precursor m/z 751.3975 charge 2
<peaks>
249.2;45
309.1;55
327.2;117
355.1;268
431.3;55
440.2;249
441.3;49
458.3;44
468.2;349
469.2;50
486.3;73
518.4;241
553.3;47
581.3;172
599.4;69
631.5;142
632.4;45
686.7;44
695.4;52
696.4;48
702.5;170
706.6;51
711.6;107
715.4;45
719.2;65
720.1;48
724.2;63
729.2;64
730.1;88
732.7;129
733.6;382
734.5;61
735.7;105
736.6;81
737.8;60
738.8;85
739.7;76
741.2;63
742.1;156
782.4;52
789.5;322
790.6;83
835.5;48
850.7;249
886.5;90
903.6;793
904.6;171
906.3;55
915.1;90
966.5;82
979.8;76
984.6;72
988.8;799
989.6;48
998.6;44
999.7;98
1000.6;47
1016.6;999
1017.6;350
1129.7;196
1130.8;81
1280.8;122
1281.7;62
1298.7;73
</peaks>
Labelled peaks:
431.3 y4+
518.4 y5+
631.5 y6+
702.5 y7+
789.5 y8+
903.6 y9+
1016.6 y10+
1129.7 y11+
486.3 b5+
599.4 b6+
984.6 b10+
1298.7 b13+
886.5 y9-NH3+
998.6 y10-H2O+
999.7 y10-NH3+
355.1 b4-H2O+
468.2 b5-H2O+
581.3 b6-H2O+
695.4 b7-H2O+
782.4 b8-H2O+
966.5 b10-H2O+
1280.8 b13-H2O+
458.3 a5+
632.4 y6+ M+1
790.6 y8+ M+1
904.6 y9+ M+1
1000.6 y10-NH3+ M+1
1017.6 y10+ M+1
1130.8 y11+ M+1
Ranking:
  EN(+0.98)GAILNSALSQVGK | fairly confident
Molecular formula: C63H108N18O24
Calculated mass: 1500.7784 Da
Precursor mass error: +1.4 ppm
Explained intensity: 58%
Bonds covered: 9 of 14
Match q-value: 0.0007
Protein: Hydantoinase (CD630_17180, X1W3M5)
Protein's organism: Clostridioides difficile
Measured neutral mass: 1500.780 Da

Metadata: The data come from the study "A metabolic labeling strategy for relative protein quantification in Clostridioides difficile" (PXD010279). Biological source: Clostridioides difficile 630. The study establishes 15N metabolic labeling for relative protein quantification in Clostridioides difficile 630Δerm. Cytosolic proteomes of cells grown in complex medium (BHI) and two minimal media (CDMM, CDCM), harvested in late exponential and early stationary phase in biological triplicates, were spiked with a 15N-labelled heavy standard and compared with label-free quantification (NSAF, LFQ). Cytosolic protein from sonicated cells, 14N sample mixed 1:1 with 15N heavy standard, SDS-PAGE with 10 gel slices, in-gel trypsin digestion, iRT peptides; nanoLC C18 80 min gradient, LTQ Orbitrap Velos Pro, top-20 DDA. Sample conditions: strain: 630Δerm; material: cells; extract: cytosolic protein fraction; medium: brain heart infusion (BHI) complex medium; time: late exponential phase; internal standard: 15N-labelled cells grown on 15N-CDCM. The protein sample was treated with trypsin for digestion. MS2 spectra: CID, acquired on LTQ Orbitrap Velos. Fragment tolerance: 0.5 m/z.